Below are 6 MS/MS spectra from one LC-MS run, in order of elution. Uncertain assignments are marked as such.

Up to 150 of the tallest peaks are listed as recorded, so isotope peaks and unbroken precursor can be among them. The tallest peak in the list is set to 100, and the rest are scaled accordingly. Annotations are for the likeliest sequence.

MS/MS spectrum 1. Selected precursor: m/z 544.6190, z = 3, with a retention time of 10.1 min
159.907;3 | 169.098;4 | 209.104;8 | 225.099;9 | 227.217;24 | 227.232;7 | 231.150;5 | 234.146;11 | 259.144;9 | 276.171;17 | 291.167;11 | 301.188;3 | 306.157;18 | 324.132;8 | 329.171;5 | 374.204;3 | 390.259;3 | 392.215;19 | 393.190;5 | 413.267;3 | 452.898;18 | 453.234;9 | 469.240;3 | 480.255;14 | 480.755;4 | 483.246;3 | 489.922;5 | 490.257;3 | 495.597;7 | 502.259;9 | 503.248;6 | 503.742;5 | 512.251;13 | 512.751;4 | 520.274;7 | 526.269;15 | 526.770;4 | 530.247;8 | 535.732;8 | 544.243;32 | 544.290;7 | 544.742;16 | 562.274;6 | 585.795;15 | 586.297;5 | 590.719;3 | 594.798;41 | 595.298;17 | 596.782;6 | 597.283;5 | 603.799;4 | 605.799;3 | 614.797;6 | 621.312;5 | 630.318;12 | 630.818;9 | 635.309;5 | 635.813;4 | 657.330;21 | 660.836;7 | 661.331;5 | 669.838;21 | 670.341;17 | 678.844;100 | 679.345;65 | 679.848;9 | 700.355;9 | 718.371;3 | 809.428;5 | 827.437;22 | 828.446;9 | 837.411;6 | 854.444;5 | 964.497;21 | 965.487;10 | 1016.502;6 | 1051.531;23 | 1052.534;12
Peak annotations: 234.146 y2 +SK, 291.167 y3 +G, 392.215 y4 +T, 520.274 y5 +Q, 657.330 y6 +H, 329.171 y6^2, 827.437 y8 +GL, 964.497 y9 +H, 1051.531 y10 +S, 526.269 y10^2, 594.798 y11^2 +H, 630.318 y12^2 +A, 678.844 y13^2 +P, 452.898 y13^3, 495.597 y14^3 +K, 276.171 b2 +FK, 374.204 y4-H2O, 502.259 y5-H2O, 503.248 y5-NH3, 809.428 y8-H2O, 585.795 y11-H2O^2, 621.312 y12-H2O^2, 669.838 y13-H2O^2, 259.144 b2-NH3, 169.098 PA internal, 209.104 AH internal, 225.099 HS internal, 306.157 PAH internal, 393.190 PAHS internal, 480.255 LHQT internal, 530.247 PAHSH internal, 453.234 y13^3 13C, 526.770 y10^2 13C, 586.297 y11-H2O^2 13C, 595.298 y11^2 13C, 630.818 y12^2 13C, 670.341 y13-H2O^2 13C, 679.345 y13^2 13C, 679.848 y13^2 13C2, 828.446 y8 13C, 1052.534 y10 13C
Candidate sequences: {"FKPAHSHGLHQTGSK": "very strong, 99%"}
Protein: Uncharacterized protein isoform X1 (LOC137496708, A0AB32U3K1) | Precursor neutral mass: 1630.835 Da

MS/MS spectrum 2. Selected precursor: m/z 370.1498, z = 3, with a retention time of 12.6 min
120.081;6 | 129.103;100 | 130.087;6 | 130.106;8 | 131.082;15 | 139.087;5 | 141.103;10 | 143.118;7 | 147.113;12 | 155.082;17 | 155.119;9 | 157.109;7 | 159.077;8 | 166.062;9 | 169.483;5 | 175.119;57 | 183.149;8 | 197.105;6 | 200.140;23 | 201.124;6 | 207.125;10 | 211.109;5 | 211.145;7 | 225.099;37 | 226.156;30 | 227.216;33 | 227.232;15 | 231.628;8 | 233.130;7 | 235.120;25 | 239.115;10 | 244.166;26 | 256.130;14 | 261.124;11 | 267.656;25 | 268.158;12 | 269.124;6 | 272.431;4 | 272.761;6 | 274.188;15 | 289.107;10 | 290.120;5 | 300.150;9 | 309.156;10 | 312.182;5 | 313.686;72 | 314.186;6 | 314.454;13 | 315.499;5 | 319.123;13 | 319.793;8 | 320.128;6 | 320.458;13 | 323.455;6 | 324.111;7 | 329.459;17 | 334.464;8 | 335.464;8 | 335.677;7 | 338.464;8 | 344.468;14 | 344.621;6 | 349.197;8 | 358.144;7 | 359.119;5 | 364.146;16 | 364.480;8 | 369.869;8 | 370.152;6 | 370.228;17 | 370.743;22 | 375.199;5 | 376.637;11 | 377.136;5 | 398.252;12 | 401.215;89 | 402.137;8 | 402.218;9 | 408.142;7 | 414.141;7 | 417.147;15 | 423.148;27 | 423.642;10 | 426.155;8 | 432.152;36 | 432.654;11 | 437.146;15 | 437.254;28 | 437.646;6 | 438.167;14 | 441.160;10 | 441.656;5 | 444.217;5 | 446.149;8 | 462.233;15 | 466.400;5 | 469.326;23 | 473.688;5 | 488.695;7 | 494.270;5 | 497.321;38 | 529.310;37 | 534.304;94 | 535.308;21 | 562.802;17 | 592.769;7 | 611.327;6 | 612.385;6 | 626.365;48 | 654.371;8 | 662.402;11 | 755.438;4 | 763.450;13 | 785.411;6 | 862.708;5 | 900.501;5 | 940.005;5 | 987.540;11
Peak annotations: 175.119 y1 +R, 375.199 y3 +AE, 462.233 y4 +S, 300.150 y5^2 +H, 376.637 y6^2 +D(ca), 441.160 y7^2 +E, 324.111 b5^2, 157.109 y1-H2O, 432.152 y7-H2O^2, 488.695 y8-H2O^2, 211.109 b2-NH3, 200.140 a2, 364.146 prec-H2O^3, 370.152 prec^3, 364.480 prec-H2O^3 13C, 377.136 y6^2 13C, 432.654 y7-H2O^2 13C
Candidate sequences: {"NIEDHSAER and a calcium ion in place of two protons (+37.947 Da), position not fixed by the fragments": "weak, 40%", "other": "weak, 60%"}
Precursor neutral mass: 1107.428 Da

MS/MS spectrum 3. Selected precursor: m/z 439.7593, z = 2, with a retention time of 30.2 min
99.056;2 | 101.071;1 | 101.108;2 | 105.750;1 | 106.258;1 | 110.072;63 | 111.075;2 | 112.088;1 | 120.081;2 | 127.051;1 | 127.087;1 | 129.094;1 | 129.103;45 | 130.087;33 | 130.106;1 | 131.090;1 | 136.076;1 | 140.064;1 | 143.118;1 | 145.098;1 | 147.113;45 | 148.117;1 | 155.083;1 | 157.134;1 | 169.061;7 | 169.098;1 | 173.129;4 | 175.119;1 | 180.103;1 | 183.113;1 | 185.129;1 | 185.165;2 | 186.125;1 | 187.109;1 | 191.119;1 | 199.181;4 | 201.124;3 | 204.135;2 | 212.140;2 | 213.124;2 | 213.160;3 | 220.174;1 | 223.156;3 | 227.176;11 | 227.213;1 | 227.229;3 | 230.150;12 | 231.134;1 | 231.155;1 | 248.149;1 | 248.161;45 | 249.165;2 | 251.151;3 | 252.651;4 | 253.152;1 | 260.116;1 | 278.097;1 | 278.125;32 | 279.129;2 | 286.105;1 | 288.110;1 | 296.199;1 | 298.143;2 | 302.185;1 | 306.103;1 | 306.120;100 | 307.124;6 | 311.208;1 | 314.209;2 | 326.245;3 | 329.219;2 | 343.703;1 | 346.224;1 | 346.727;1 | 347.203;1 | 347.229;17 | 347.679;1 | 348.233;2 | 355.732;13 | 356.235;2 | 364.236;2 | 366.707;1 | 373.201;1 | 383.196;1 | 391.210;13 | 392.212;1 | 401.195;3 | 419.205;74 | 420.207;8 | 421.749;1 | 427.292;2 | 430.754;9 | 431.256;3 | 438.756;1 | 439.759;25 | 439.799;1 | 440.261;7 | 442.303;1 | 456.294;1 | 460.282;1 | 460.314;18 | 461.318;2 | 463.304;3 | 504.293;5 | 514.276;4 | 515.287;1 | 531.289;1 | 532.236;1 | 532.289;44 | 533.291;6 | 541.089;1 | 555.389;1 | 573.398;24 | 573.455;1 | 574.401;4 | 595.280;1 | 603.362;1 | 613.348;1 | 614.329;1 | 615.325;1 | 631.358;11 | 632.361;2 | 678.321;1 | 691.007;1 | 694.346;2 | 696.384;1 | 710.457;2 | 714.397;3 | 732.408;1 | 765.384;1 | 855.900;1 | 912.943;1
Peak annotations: 147.113 y1 +K, 248.161 y2 +T, 347.229 y3 +V, 460.314 y4 +I, 573.398 y5 +I, 710.457 y6 +H, 355.732 y6^2, 169.061 b2 +AN(-nh3), 306.120 b3 +H, 419.205 b4 +I, 532.289 b5 +I, 631.358 b6 +V, 732.408 b7 +T, 366.707 b7^2, 129.103 y1-H2O, 130.087 y1-NH3, 230.150 y2-H2O, 231.134 y2-NH3, 329.219 y3-H2O, 442.303 y4-H2O, 555.389 y5-H2O, 346.727 y6-H2O^2, 288.110 b3-H2O, 401.195 b4-H2O, 514.276 b5-H2O, 613.348 b6-H2O, 614.329 b6-NH3, 714.397 b7-H2O, 278.125 a3, 391.210 a4, 504.293 a5, 603.362 a6, 430.754 prec-H2O^2, 439.759 prec^2, 173.129 VT-CO internal, 183.113 VT-H2O internal, 185.165 IV-CO internal, 199.181 II-CO internal, 201.124 VT internal, 213.160 IV internal, 223.156 HI-CO internal, 227.176 II internal, 251.151 HI internal, 296.199 IVT-H2O internal, 314.209 IVT internal, 326.245 IIV internal, 364.236 HII internal, 427.292 IIVT internal, 463.304 HIIV internal, 101.108 Imm-K, 110.072 Imm-H, 111.075 Imm-H 13C, 130.106 y1-H2O 13C, 131.090 y1-NH3 13C, 148.117 y1 13C, 231.155 y2-H2O 13C, 249.165 y2 13C, 279.129 a3 13C, 307.124 b3 13C, 348.233 y3 13C, 356.235 y6^2 13C, 392.212 a4 13C, 420.207 b4 13C, 431.256 prec-H2O^2 13C, 440.261 prec^2 13C, 461.318 y4 13C, 533.291 b5 13C, 574.401 y5 13C, 632.361 b6 13C
Candidate sequences: {"AN(-nh3)HIIVTK": "moderate, 75%", "other": "very weak, 25%"}
Precursor neutral mass: 877.504 Da

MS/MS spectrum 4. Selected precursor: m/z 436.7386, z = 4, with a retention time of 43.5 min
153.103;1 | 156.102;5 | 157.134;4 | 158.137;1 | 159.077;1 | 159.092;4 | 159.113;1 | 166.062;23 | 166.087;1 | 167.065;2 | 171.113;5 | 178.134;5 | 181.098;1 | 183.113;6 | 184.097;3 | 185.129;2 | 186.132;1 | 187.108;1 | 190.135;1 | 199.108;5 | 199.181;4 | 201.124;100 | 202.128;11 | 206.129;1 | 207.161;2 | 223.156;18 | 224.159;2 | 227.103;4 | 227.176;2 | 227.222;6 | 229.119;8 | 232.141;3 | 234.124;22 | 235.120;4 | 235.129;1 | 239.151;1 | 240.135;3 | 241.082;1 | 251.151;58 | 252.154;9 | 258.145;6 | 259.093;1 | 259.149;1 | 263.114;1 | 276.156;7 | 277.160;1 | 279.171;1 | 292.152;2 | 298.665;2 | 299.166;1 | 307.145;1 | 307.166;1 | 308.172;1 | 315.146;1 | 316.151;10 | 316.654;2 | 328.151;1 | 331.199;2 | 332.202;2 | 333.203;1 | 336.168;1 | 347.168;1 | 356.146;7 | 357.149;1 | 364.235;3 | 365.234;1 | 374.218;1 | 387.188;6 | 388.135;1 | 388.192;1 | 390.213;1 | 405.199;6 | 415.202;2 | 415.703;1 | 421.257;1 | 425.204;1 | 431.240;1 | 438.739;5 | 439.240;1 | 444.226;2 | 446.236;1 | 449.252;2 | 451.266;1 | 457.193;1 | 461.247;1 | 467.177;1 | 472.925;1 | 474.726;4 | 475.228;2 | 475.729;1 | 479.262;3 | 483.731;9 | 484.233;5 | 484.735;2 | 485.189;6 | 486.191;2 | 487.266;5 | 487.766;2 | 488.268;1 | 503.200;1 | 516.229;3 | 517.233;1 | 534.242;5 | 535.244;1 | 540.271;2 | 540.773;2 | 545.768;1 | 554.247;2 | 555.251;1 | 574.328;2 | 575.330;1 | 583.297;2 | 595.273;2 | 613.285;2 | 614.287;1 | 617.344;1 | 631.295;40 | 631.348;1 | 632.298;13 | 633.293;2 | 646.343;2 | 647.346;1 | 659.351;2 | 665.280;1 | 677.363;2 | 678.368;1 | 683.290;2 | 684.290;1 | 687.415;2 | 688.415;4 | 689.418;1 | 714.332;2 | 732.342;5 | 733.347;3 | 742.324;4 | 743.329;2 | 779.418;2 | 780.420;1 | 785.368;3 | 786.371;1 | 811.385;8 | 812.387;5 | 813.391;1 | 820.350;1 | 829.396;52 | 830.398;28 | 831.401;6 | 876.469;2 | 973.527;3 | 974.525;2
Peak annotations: 232.141 y2 +GR, 347.168 y3 +N(deam), 446.236 y4 +V, 583.297 y5 +H, 292.152 y5^2, 779.418 y7 +PV, 390.213 y7^2, 876.469 y8 +P, 438.739 y8^2, 973.527 y9 +P, 487.266 y9^2, 187.108 b2 +VS, 258.145 b3 +A, 240.135 b3-H2O, 159.113 a2, 159.092 Imm-W, 259.149 b3 13C, 439.240 y8^2 13C, 487.766 y9^2 13C, 488.268 y9^2 13C2, 780.420 y7 13C, 974.525 y9 13C
Candidate sequences: {"VSAAWQKPPPVHVN(deam)GR": "strong, 85%", "other": "very weak, 15%"}
Protein: Protein angel homolog 1 (angel1, A0A8M9Q6S3) | Precursor neutral mass: 1742.925 Da

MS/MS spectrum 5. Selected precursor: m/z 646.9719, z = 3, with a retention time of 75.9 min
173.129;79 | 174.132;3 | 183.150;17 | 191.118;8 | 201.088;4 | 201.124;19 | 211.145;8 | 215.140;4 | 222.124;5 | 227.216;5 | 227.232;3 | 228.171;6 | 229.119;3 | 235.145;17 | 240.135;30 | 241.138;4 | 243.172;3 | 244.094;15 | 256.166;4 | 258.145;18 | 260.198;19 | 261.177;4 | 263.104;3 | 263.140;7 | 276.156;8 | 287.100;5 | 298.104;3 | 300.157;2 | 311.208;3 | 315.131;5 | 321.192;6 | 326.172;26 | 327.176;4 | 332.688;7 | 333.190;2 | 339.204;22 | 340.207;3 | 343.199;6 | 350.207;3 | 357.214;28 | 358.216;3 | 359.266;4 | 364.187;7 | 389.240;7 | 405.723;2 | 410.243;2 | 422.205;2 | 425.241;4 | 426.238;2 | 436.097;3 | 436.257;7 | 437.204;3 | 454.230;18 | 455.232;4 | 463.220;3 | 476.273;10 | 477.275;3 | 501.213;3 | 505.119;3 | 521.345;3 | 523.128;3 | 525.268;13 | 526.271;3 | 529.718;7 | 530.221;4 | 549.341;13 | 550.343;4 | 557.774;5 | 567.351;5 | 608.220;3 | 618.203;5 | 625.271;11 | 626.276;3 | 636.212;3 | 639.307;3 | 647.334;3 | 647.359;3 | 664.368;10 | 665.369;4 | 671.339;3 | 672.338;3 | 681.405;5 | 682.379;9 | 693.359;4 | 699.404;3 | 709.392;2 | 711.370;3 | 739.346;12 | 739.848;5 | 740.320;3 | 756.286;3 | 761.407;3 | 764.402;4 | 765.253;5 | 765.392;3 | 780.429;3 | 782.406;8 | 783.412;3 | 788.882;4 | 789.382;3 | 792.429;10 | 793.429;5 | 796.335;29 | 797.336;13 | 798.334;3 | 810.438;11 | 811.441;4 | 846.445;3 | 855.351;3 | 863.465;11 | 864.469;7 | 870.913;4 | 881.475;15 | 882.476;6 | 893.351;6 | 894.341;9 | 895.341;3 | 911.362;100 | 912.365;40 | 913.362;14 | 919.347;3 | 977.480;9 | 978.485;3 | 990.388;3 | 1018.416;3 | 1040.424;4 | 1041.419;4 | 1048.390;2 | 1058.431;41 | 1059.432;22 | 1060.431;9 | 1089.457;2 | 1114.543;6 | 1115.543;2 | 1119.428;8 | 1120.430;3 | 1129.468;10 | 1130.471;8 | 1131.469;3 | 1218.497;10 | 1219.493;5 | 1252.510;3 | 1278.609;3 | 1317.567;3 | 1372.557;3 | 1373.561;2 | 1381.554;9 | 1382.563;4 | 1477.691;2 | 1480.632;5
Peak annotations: 276.156 y2 +EK, 389.240 y3 +L, 476.273 y4 +S, 625.271 y5 +C[+45.9877], 796.335 y7 +GN, 911.362 y8 +N[+0.9840], 1058.431 y9 +F, 529.718 y9^2, 1129.468 y10 +A, 1372.557 y12 +DQ, 258.145 b2 +EK, 357.214 b3 +V, 567.351 b5 +PL, 682.379 b6 +D, 810.438 b7 +Q, 405.723 b7^2, 881.475 b8 +A, 893.351 y8-H2O, 894.341 y8-NH3, 1040.424 y9-H2O, 240.135 b2-H2O, 339.204 b3-H2O, 436.257 b4-H2O, 549.341 b5-H2O, 664.368 b6-H2O, 332.688 b6-H2O^2, 792.429 b7-H2O, 863.465 b8-H2O, 173.129 SL-CO internal, 183.150 PL-CO internal, 201.124 SL internal, 211.145 PL internal, 228.171 KV internal, 229.119 LD internal, 244.094 DQ internal, 263.104 FN[+0.9840] internal, 287.100 N[+0.9840]GN internal, 315.131 DQA internal, 326.172 PLD internal, 425.241 VPLD internal, 436.097 N[+0.9840]GNC[+45.9877] internal, 454.230 PLDQ internal, 525.268 PLDQA internal, 672.338 PLDQAF internal, 174.132 SL-CO internal 13C, 241.138 b2-H2O 13C, 327.176 PLD internal 13C, 333.190 b6-H2O^2 13C, 340.207 b3-H2O 13C, 358.216 b3 13C, 455.232 PLDQ internal 13C, 477.275 y4 13C, 526.271 PLDQA internal 13C, 530.221 y9^2 13C, 550.343 b5-H2O 13C, 626.276 y5 13C, 665.369 b6-H2O 13C, 793.429 b7-H2O 13C, 797.336 y7 13C, 798.334 y7 13C2, 811.441 b7 13C, 864.469 b8-H2O 13C, 882.476 b8 13C, 895.341 y8-NH3 13C, 912.365 y8 13C, 913.362 y8 13C2, 1041.419 y9-H2O 13C, 1059.432 y9 13C, 1060.431 y9 13C2, 1130.471 y10 13C, 1131.469 y10 13C2, 1373.561 y12 13C
Candidate sequences: {"EKVPLDQAFN[+0.9840]GNC[+45.9877]SLEK": "strong, 90%"}
Protein: NADH dehydrogenase [ubiquinone] 1 alpha subcomplex subunit 10, mitochondrial (ndufa10, Q6PBM0) | Precursor neutral mass: 1937.894 Da

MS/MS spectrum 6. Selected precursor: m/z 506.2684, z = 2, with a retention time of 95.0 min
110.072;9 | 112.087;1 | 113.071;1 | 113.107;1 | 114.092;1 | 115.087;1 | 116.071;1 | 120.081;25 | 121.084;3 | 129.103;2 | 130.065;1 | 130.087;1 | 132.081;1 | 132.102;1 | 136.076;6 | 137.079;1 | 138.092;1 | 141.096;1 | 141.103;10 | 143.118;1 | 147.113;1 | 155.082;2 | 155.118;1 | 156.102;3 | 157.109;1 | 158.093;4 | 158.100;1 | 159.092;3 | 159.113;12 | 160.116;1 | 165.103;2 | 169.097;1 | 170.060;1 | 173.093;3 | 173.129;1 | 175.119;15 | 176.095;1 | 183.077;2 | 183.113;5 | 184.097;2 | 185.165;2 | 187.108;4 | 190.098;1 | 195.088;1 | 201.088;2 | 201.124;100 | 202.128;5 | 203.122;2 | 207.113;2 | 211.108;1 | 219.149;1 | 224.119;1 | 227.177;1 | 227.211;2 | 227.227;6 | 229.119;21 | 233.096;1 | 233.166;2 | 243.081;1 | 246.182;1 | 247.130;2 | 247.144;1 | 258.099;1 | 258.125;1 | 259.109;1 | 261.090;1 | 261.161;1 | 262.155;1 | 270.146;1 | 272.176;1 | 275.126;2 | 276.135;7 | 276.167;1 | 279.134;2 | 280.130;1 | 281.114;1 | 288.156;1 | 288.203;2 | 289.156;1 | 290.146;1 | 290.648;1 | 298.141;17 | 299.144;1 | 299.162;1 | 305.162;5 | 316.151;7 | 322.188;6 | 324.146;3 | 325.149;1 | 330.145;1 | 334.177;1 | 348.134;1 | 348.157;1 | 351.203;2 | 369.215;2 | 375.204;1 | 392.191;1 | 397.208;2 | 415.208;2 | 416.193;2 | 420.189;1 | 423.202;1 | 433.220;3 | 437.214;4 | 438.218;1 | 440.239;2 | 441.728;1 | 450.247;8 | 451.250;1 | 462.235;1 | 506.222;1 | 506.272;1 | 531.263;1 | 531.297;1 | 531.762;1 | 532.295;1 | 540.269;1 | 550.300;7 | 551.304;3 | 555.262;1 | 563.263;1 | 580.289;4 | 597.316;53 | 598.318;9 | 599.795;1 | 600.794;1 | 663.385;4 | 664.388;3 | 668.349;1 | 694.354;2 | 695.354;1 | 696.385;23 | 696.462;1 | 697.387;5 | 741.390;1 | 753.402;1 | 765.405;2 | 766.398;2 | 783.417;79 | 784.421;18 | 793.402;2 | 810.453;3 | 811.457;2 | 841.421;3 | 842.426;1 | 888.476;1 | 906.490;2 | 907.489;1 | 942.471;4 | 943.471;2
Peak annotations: 175.119 y1 +R, 322.188 y2 +F, 450.247 y3 +Q, 597.316 y4 +F, 299.162 y4^2, 696.385 y5 +V, 783.417 y6 +S, 229.119 b2 +DL, 316.151 b3 +S, 157.109 y1-H2O, 158.093 y1-NH3, 305.162 y2-NH3, 433.220 y3-NH3, 580.289 y4-NH3, 765.405 y6-H2O, 440.239 y7-NH3^2, 211.108 b2-H2O, 298.141 b3-H2O, 397.208 b4-H2O, 201.124 a2, 288.156 a3, 506.272 prec^2, 159.113 SV-CO internal, 169.097 SV-H2O internal, 187.108 SV internal, 219.149 VF-CO internal, 247.144 VF internal, 276.135 FQ internal, 334.177 SVF internal, 375.204 VFQ internal, 423.202 FQF internal, 462.235 SVFQ internal, 112.087 Imm-R-NH3, 120.081 Imm-F, 121.084 Imm-F 13C, 160.116 SV-CO internal 13C, 202.128 a2 13C, 299.144 b3-H2O 13C, 451.250 y3 13C, 598.318 y4 13C, 697.387 y5 13C, 784.421 y6 13C
Candidate sequences: {"DLSVFQFR": "very strong, 99%"}
Precursor neutral mass: 1010.522 Da

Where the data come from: Species of origin: Danio rerio. Peptides were generated by digestion with trypsin. Precursor fragmentation: HCD.